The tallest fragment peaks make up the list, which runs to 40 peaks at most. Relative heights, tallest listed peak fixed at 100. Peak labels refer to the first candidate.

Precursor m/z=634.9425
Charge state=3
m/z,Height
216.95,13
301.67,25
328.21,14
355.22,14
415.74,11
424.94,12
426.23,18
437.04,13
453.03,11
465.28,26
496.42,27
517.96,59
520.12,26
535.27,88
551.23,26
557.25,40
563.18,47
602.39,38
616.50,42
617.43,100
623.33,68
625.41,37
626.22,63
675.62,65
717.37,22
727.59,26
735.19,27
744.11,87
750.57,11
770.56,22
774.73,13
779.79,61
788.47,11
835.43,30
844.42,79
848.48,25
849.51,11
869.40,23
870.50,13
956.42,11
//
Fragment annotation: 744.11 (y(12)(2+)), 675.62 (y(11)(2+)), 779.79 (y(13)(2+)), 517.96 (y(8)(2+)), 563.18 (y(14)(3+)), 602.39 (y(4)), 625.41 (b(6)), 496.42 (y(12)(3+)), 465.28 (y(3)), 301.67 (y(4)(2+)), 848.48 (y(6)), 869.40 (b(8)), 770.56 (y(13)-H2O(2+)), 717.37 (y(5)), 426.23 (b(8)-H2O(2+)), 328.21 (y(2) or b(3)-H2O), 870.50 (b(8) M+1), 424.94 (y(6)(2+)), 849.51 (y(6) M+1), 788.47 (b(14)(2+)), 956.42 (b(9))
Assignment: SEEAHAEDSVMDHHFR(+6.02)
Match probability: 99%
Mods: a heavy SILAC label on R16 | Chemical formula: C72[13C]6H113N25O29S | Calculated mass: 1901.8058 Da | Error: -0.1 ppm | Share of listed intensity explained: 48% | Bonds covered: 12 of 15 | Source protein: SERPINE1 mRNA-binding protein 1 (SERBP1, Q8NC51) | Position in protein: 330-345

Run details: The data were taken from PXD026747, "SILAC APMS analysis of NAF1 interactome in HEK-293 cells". Species sampled: Homo sapiens. SILAC (light/medium/heavy) GFP-Trap IP, SDS-PAGE, ten gel slices, in-gel trypsin digestion, nanoLC on LTQ Orbitrap Elite, CID in ion trap. The sample: strain: Flp-In T-REx 293; material: cells; time: 3 h induction. The proteins had been digested by trypsin. Spectrometer: LTQ Orbitrap Elite. MS2 resolution: low (0.5 m/z tolerance).